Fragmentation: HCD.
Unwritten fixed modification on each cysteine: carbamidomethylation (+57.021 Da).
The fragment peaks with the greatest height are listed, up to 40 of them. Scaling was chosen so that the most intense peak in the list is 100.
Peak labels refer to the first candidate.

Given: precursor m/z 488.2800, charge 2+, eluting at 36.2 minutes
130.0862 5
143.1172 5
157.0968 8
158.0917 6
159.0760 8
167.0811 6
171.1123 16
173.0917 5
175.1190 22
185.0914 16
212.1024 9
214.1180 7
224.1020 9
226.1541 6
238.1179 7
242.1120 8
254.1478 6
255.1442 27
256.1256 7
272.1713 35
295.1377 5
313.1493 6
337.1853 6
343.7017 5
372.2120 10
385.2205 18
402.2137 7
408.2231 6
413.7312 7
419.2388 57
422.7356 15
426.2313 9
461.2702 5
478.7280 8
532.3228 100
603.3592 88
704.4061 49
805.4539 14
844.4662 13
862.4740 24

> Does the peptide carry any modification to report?
No modifications to list.

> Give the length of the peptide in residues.
The peptide is 9 residues long.

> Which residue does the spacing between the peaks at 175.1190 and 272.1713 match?
The gap amounts to 97.0523; the matching residue is proline (P) at residue mass 97.0528.

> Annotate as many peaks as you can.
532.3228 y4; 603.3592 y5; 419.2388 y3; 272.1713 y2; 255.1442 y2-NH3; 862.4740 y8; 175.1190 y1; 171.1123 b2; 422.7356 y8-H2O^2; 805.4539 y7; 844.4662 y8-H2O; 426.2313 b5-H2O; 159.0760 int GT; 402.2137 y3-NH3; 254.1478 b3-H2O; 158.0917 y1-NH3; 143.1172 a2; 173.0917 int TA; 343.7017 y6-H2O^2

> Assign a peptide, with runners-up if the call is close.
1. LGTTALFPR [fairly confident, 90%]

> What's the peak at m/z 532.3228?
The peak at m/z 532.3228 is y4: the last 4 residues (LFPR), charge 1+.

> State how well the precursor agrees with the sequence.
The calculated m/z equals 488.2847; accordingly, the error equals -9.7 ppm.

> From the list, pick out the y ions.
y1, y2, y3, y4, y5, y7 and y8.